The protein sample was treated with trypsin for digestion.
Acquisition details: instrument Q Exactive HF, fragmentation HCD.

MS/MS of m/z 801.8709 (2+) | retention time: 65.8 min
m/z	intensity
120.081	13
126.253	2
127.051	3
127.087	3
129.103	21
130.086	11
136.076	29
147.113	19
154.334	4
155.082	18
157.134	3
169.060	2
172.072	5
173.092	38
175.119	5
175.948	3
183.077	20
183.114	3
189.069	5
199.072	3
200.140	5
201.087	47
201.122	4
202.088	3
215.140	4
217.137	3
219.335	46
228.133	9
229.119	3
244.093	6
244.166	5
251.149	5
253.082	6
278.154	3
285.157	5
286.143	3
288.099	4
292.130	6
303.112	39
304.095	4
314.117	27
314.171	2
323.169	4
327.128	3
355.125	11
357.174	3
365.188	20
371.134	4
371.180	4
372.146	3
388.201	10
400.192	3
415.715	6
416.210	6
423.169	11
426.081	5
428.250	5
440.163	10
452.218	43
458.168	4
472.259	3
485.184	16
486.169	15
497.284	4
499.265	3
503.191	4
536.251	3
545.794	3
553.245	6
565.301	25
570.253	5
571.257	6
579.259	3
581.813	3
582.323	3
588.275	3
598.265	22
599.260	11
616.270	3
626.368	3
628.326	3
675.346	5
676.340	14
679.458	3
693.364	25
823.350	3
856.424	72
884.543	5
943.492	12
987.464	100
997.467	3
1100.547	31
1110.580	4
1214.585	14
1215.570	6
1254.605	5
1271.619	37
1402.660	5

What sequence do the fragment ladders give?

Since the precursor at m/z 801.8709 has charge 2+, its neutral mass is 1601.727 Da.

Start at 19.018 (water plus a proton) and follow the y series from the C-terminus:
y1 147.113: +128.095 = K
y2 278.154: +131.041 = M
y3 365.188: +87.034 = S
y4 452.218: +87.030 = S
y5 565.301: +113.083 = L/I
y6 693.364: +128.063 = Q
y7 856.424: +163.060 = Y
y8 987.464: +131.040 = M
y9 1100.547: +113.083 = L/I
y10 1214.585: +114.038 = N
y11 1271.619: +57.034 = G
y12 1402.660: +131.041 = M
Beyond the last y ion, up to the whole peptide (MH+): 200.07 = a gap, perhaps A + E

In the b series, reading runs from the N-terminus and begins at a proton (1.007):
b2 201.087: +200.080 = a gap, perhaps A + E
b? 503.191: +302.104 = residues left unassigned
b? 616.270: +113.079 = L/I

These singly charged ions give only part of the sequence: {200.080}MGNLMYQLSSMK. Read L as L or I.

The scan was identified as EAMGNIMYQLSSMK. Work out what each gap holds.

EA accounts for the 200.080 gap (calc. 200.080).
Its calculated mass is 1601.725 Da, and the precursor gives 1601.727.

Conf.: 99%
Assigned peaks: 987.464 = y8; 856.424 = y7; 201.087 = b2; 452.218 = y4; 303.112 = MGN internal; 173.092 = a2; 1271.619 = y11; 1100.547 = y9; 136.076 = imm(Y); 314.117 = b3-H2O; 693.364 = y6; 565.301 = y5; 598.265 = b6-H2O; 129.103 = y1-H2O; 183.077 = b2-H2O; 365.188 = y3; 147.113 = y1; 485.184 = b5-H2O; 486.169 = b5-NH3; 1214.585 = y10; 676.340 = y6-NH3; 423.169 = MYQ internal; 599.260 = b6-NH3; 130.086 = y1-NH3; 228.133 = NI internal; 292.130 = YQ internal; 675.346 = y6-H2O; 200.140 = NI-CO internal; 285.157 = GNI internal; 189.069 = MG internal; 1402.660 = y12; 172.072 = GN internal; 1254.605 = y11-NH3; 201.122 = LS internal; 503.191 = b5; 371.134 = b4-H2O; 536.251 = IMYQ internal; 616.270 = b6; 202.088 = b2 13C; 183.114 = LS-H2O internal; 278.154 = y2